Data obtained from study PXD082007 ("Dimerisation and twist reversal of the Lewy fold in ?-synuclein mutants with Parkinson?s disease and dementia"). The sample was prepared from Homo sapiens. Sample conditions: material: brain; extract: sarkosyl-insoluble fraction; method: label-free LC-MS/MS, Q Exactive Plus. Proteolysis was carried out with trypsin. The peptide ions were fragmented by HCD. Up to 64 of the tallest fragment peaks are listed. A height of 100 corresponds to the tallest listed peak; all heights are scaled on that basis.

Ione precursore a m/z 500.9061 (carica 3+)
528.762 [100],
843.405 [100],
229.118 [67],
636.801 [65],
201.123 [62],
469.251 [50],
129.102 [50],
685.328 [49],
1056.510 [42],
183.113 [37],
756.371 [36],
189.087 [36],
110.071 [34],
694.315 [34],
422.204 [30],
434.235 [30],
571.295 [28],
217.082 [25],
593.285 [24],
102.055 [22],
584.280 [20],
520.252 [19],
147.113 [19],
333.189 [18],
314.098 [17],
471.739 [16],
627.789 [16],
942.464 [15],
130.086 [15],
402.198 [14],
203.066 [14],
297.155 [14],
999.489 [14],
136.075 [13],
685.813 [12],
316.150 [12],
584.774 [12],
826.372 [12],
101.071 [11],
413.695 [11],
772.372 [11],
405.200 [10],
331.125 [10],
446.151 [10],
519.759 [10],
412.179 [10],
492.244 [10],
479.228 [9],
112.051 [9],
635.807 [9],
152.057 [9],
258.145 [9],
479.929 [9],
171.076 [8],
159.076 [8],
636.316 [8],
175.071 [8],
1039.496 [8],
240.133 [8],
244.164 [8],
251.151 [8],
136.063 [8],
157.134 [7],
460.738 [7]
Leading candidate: IDSEGGVSANHTSRA [confident]
Modifications: none
Elemental formula: C59H97N21O25
Mass error: +0.0 ppm
Explained intensity: 73%
Backbone bonds with an ion: 12 of 14
Species: Homo sapiens
Observed mass: 1499.696 Da
Termini: one end was not made by the enzyme
What each peak is:
528.762 [100] (y11++),
843.405 [100] (y8+),
229.118 [67] (b2+),
636.801 [65] (y13++),
201.123 [62] (a2+),
469.251 [50] (unassigned),
129.102 [50] (unassigned),
685.328 [49] (y6+),
1056.510 [42] (y11+),
183.113 [37] (unassigned),
756.371 [36] (y7+),
189.087 [36] (internal TS),
110.071 [34] (imm H),
694.315 [34] (y14++),
422.204 [30] (y8++),
434.235 [30] (y4+),
571.295 [28] (y5+),
217.082 [25] (internal SE),
593.285 [24] (y12++),
102.055 [22] (imm E),
584.280 [20] (y12-H2O++),
520.252 [19] (y11-NH3++),
147.113 [19] (unassigned),
333.189 [18] (y3+),
314.098 [17] (unassigned),
471.739 [16] (y9++),
627.789 [16] (y13-H2O++),
942.464 [15] (y9+),
130.086 [15] (unassigned),
402.198 [14] (unassigned),
203.066 [14] (internal DS),
297.155 [14] (unassigned),
999.489 [14] (y10+),
136.075 [13] (unassigned),
685.813 [12] (y14-NH3++),
316.150 [12] (b3+),
584.774 [12] (b12++),
826.372 [12] (y8-NH3+),
101.071 [11] (unassigned),
413.695 [11] (y8-NH3++),
772.372 [11] (unassigned),
405.200 [10] (unassigned),
331.125 [10] (internal SEGG),
446.151 [10] (unassigned),
519.759 [10] (y11-H2O++),
412.179 [10] (unassigned),
492.244 [10] (unassigned),
479.228 [9] (unassigned),
112.051 [9] (unassigned),
635.807 [9] (unassigned),
152.057 [9] (unassigned),
258.145 [9] (internal VSA),
479.929 [9] (unassigned),
171.076 [8] (internal TS-H2O),
159.076 [8] (internal SA),
636.316 [8] (unassigned),
175.071 [8] (internal DS-CO),
1039.496 [8] (y11-NH3+),
240.133 [8] (internal VSA-H2O),
244.164 [8] (unassigned),
251.151 [8] (unassigned),
136.063 [8] (unassigned),
157.134 [7] (unassigned),
460.738 [7] (unassigned)